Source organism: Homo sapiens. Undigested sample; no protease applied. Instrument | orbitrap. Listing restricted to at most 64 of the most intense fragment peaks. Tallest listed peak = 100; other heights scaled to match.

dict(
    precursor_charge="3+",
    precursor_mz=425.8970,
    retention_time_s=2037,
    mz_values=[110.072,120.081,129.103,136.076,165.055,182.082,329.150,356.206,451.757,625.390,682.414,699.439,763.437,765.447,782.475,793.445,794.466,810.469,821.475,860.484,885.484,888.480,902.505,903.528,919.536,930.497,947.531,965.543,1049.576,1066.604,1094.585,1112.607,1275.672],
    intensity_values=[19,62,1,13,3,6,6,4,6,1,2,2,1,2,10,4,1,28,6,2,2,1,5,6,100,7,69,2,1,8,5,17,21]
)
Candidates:
- RAQLRGQHFY (99%)
Modified residues: none; Monoisotopic mass: 1274.6632 Da; Intensity explained: 83%; Bonds covered: 6 of 9; Protein's organism: Homo sapiens; Neutral mass: 1274.669 Da
Peak annotations: 110.072: immonium H; 120.081: immonium F; 136.076: immonium Y; 182.082: y1; 329.150: y2; 356.206: b3; 625.390: b5; 682.414: b6; 782.475: a7; 793.445: b7-NH3; 810.469: b7; 919.536: a8; 930.497: b8-NH3; 947.531: b8; 1275.672: precursor